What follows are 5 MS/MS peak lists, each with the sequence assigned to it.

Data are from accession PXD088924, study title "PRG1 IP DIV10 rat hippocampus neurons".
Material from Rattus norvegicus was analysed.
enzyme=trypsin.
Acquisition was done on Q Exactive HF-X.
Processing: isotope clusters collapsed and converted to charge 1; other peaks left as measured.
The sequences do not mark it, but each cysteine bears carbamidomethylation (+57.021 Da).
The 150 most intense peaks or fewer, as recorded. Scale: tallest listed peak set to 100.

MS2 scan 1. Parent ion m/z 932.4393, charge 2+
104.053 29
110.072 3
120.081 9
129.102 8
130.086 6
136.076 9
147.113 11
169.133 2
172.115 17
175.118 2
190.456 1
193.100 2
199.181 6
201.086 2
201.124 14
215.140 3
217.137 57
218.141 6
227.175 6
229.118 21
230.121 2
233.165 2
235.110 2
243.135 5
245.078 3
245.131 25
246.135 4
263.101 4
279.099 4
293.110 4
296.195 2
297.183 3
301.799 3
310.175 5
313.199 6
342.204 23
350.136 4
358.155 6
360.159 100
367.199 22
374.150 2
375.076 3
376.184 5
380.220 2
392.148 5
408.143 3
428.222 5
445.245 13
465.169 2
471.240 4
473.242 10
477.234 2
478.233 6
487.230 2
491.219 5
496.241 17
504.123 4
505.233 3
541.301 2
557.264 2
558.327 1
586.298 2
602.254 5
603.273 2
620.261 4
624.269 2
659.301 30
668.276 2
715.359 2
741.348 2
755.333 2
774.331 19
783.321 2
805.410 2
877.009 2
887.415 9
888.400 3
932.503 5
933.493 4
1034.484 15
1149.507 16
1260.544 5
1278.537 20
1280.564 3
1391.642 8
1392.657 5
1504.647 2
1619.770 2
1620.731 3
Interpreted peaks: 104.053 is immonium M, 120.081 is immonium F, 129.102 is y(1)-H2O, 130.086 is y(1)-NH3, 136.076 is immonium Y, 147.113 is y(1), 199.181 is internal LL-CO, 201.124 is internal LD-CO, 215.140 is internal LE-CO, 217.137 is a(2), 218.141 is a(2) M+1, 227.175 is internal LL, 229.118 is internal LD, 230.121 is internal LD M+1, 235.110 is internal DF-CO, 243.135 is internal LE, 245.078 is internal ED, 245.131 is b(2), 246.135 is b(2) M+1, 263.101 is internal DF, 279.099 is internal DY, 310.175 is y(2), 342.204 is internal LDL, 350.136 is internal YEG, 360.159 is b(3), 367.199 is y(3), 376.184 is internal DFL, 392.148 is internal EDF, 408.143 is internal DYE, 445.245 is a(4), 473.242 is b(4), 478.233 is y(4)-H2O, 496.241 is y(4), 505.233 is internal LEDF, 659.301 is y(5), 715.359 is b(6), 774.331 is y(6), 887.415 is y(7), 1034.484 is y(8), 1149.507 is y(9), 1260.544 is y(10)-H2O, 1278.537 is y(10), 1391.642 is y(11), 1392.657 is y(11) M+1, 1619.770 is y(13)
Rank 1: MLDLLEDFLDYEGYK
Confidence: 99%
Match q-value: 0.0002

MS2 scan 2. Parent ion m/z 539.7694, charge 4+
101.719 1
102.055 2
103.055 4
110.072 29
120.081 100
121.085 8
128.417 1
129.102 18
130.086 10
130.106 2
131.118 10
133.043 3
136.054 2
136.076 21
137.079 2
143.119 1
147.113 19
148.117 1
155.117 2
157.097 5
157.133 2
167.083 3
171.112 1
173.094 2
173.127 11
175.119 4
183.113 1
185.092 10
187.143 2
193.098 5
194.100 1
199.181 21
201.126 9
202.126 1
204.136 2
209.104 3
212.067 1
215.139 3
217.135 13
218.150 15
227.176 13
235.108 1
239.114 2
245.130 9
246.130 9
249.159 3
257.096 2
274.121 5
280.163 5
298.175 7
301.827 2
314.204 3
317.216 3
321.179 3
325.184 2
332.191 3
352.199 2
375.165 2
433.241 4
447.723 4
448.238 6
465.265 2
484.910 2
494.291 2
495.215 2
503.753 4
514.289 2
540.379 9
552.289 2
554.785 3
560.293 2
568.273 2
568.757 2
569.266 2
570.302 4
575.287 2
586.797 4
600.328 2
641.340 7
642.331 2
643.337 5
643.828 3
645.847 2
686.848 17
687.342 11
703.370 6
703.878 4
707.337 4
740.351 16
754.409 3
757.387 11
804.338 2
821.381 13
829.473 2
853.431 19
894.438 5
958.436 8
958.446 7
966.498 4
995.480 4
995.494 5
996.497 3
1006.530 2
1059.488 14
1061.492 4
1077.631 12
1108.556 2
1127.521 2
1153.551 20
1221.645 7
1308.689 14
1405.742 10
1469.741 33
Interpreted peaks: 102.055 is immonium E, 110.072 is immonium H, 129.102 is y(1)-H2O, 130.086 is y(1)-NH3, 130.106 is y(1)-H2O M+1, 133.043 is immonium C(cam), 136.076 is immonium Y, 137.079 is immonium Y M+1, 147.113 is y(1), 148.117 is y(1) M+1, 204.136 is y(2), 246.130 is a(2), 274.121 is b(2), 321.179 is y(6)++, 332.191 is y(3), 433.241 is y(4), 552.289 is y(5)-H2O, 568.273 is b(10)-NH3++, 570.302 is y(5), 575.287 is b(15)+++, 586.797 is y(11)-H2O++, 641.340 is y(6), 754.409 is y(7), 966.498 is b(8)
Rank 1: LCLTLHNNEGSYLAHTQGK
Confidence: 99%
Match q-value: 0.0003

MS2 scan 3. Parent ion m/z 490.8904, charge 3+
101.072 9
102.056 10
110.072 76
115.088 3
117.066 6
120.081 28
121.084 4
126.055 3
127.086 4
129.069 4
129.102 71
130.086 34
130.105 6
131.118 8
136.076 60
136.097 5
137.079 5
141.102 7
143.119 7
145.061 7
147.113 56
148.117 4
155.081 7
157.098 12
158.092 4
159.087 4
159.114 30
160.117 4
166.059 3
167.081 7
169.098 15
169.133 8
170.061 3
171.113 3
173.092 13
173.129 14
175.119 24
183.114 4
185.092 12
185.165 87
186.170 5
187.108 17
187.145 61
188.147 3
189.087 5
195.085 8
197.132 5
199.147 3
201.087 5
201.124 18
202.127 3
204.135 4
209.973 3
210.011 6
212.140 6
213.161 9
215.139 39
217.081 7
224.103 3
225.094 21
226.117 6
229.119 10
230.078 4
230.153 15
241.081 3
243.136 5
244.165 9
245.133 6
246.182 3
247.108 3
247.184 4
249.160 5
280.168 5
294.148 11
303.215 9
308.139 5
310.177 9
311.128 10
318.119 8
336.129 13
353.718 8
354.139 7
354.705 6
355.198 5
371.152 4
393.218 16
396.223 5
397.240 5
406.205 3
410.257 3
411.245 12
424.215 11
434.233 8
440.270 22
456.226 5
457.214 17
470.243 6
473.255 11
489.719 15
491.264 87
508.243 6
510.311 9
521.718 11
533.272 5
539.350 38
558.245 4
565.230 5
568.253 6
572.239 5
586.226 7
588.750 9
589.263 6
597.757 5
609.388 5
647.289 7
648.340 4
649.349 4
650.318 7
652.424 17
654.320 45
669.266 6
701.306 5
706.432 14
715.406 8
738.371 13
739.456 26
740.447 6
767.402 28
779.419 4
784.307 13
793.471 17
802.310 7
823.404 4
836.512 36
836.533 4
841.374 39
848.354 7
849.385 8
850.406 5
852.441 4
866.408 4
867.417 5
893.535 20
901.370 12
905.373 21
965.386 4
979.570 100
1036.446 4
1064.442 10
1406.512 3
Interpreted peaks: 102.056 is immonium E, 110.072 is immonium H, 120.081 is immonium F, 121.084 is immonium F M+1, 129.102 is y(1)-H2O, 130.086 is y(1)-NH3, 130.105 is y(1)-H2O M+1, 136.076 is immonium Y, 137.079 is immonium Y M+1, 147.113 is y(1), 148.117 is y(1) M+1, 185.165 is a(2), 186.170 is a(2) M+1, 213.161 is b(2), 230.153 is y(2)-CH4SO, 294.148 is y(2), 336.129 is internal ESH-H2O, 354.139 is internal ESH, 457.214 is y(3), 489.719 is y(8)-CH4SO++, 508.243 is y(4)-CH4SO, 521.718 is y(8)++, 565.230 is y(9)++, 572.239 is y(4), 589.263 is b(10)++, 841.374 is y(7)-CH4SO, 848.354 is y(6), 905.373 is y(7)
Rank 1: LVESHGFEDYM(+15.99)K
Confidence: 99%
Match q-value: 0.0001

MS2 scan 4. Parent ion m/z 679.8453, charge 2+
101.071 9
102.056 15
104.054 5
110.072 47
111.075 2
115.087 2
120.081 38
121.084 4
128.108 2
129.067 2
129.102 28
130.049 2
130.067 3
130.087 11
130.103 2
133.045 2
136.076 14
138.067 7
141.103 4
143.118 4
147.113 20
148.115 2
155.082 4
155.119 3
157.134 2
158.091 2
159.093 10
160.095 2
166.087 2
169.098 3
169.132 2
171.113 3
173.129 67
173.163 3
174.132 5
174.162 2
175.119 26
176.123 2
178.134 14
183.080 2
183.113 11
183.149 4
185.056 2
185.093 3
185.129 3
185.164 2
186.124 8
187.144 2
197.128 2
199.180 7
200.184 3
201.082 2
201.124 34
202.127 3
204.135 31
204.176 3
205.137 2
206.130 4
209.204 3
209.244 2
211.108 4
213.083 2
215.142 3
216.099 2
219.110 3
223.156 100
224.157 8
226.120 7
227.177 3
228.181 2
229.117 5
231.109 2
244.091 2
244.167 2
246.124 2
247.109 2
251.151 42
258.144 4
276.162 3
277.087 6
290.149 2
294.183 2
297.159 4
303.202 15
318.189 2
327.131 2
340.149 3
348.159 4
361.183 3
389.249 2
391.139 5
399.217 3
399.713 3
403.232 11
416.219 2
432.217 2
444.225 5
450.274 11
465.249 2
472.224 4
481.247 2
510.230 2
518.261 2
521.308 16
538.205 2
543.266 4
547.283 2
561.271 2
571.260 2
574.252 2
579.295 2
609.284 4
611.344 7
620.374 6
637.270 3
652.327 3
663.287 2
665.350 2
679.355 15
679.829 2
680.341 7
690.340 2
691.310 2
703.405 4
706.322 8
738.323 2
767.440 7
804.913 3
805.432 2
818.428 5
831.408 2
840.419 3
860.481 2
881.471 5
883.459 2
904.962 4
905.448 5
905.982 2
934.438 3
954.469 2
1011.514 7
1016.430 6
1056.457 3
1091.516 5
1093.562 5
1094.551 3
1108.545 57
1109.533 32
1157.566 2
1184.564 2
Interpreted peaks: 110.072 is immonium H, 111.075 is immonium H M+1, 120.081 is immonium F, 121.084 is immonium F M+1, 158.091 is y(1)-NH3, 175.119 is y(1), 176.123 is y(1) M+1, 223.156 is a(2), 224.157 is a(2) M+1, 226.120 is internal PGA, 251.151 is b(2), 290.149 is y(2), 297.159 is internal PGAA, 403.232 is y(3), 444.225 is internal PGAAF, 518.261 is y(4), 954.469 is y(8), 1091.516 is y(10)-NH3, 1108.545 is y(10), 1184.564 is b(11)
Rank 1: HIPGAAFFDIDR
Confidence: 90%
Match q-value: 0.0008

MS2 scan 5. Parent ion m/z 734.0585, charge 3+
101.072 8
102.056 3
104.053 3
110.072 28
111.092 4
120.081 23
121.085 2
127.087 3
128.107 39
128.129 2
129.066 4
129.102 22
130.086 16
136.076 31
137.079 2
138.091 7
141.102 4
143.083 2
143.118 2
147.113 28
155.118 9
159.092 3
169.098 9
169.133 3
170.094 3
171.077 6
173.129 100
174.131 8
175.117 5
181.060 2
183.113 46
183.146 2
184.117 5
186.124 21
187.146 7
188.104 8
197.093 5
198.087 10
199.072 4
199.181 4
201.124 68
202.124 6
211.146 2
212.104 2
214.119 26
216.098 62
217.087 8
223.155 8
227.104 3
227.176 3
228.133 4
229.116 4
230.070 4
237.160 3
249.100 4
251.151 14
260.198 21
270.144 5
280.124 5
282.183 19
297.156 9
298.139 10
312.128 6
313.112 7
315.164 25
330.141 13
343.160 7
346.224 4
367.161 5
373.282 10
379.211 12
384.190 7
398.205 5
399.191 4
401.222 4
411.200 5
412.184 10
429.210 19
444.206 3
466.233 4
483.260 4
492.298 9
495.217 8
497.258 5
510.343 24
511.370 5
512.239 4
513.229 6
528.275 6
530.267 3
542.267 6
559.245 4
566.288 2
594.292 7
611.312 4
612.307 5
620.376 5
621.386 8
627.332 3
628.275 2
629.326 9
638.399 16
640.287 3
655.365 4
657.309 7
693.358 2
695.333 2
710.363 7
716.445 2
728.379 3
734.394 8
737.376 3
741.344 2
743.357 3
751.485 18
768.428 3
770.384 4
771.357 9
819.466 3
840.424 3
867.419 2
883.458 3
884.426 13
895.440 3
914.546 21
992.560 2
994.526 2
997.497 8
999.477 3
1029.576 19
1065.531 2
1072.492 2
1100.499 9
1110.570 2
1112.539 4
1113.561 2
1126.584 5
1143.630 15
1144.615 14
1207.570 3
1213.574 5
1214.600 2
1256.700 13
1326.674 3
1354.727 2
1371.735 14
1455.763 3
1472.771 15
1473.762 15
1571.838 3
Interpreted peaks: 101.072 is immonium Q, 110.072 is immonium H, 129.102 is y(1)-H2O, 130.086 is y(1)-NH3, 136.076 is immonium Y, 137.079 is immonium Y M+1, 147.113 is y(1), 173.129 is a(2), 174.131 is a(2) M+1, 183.113 is b(2)-H2O, 184.117 is b(2)-H2O M+1, 186.124 is internal VN-CO, 187.146 is y(3)++, 188.104 is internal NT-CO, 198.087 is internal NT-H2O, 199.181 is internal IL-CO, 201.124 is b(2), 214.119 is internal VN, 216.098 is internal NT, 223.155 is internal HI-CO, 227.176 is internal IL, 228.133 is internal LN, 229.116 is internal DL, 251.151 is internal HI, 260.198 is y(2), 282.183 is b(3)-H2O, 297.156 is internal TVN-H2O, 312.128 is internal NTN-H2O, 315.164 is internal TVN, 330.141 is internal NTN, 343.160 is internal DLN, 373.282 is y(3), 379.211 is internal LQH, 429.210 is internal VNTN, 444.206 is internal TDLN, 510.343 is y(4), 611.312 is b(6)-H2O, 612.307 is b(6)-NH3, 629.326 is b(6), 638.399 is y(5), 728.379 is prec-NH3+++, 751.485 is y(6), 914.546 is y(7), 1029.576 is y(8), 1126.584 is y(9)-NH3, 1143.630 is y(9), 1256.700 is y(10), 1371.735 is y(11), 1455.763 is y(12)-NH3, 1472.771 is y(12), 1473.762 is y(12) M+1, 1571.838 is y(13)
Rank 1: VTVNTNVTDLNDYLQHILK
Confidence: 99%
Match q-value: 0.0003